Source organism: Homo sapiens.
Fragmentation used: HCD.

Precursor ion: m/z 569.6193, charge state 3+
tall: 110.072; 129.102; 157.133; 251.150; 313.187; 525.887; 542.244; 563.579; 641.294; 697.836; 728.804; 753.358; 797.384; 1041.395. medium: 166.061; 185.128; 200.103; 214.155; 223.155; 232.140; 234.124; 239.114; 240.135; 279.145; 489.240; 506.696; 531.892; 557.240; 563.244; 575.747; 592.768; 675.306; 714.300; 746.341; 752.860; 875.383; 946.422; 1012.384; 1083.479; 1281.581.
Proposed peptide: IAQIPTHAEAGEQEGR 99%
Modifications: none
Formula: C71H115N23O26
Theoretical neutral mass: 1705.8384 Da
Explained intensity: 58%
Bonds covered: 12 of 15
Source protein: Zinc finger protein with KRAB and SCAN domains 4 (ZKSCAN4, Q969J2)
Measured neutral mass: 1705.836 Da
Order taken from the database: G11-E12, Q13-E14, G15-R16
Marked peaks: 110.072 imm H, 157.133 a2, 185.128 b2, 200.103 internal AQ, 232.140 y2, 239.114 internal TH, 313.187 b3, 489.240 y4, 542.244 y10++, 592.768 y11++, 641.294 y12++, 675.306 y6, 697.836 y13++, 746.341 y7, 752.860 y14-H2O++, 753.358 y14-NH3++, 797.384 y15++, 875.383 y8, 946.422 y9, 1083.479 y10, 1281.581 y12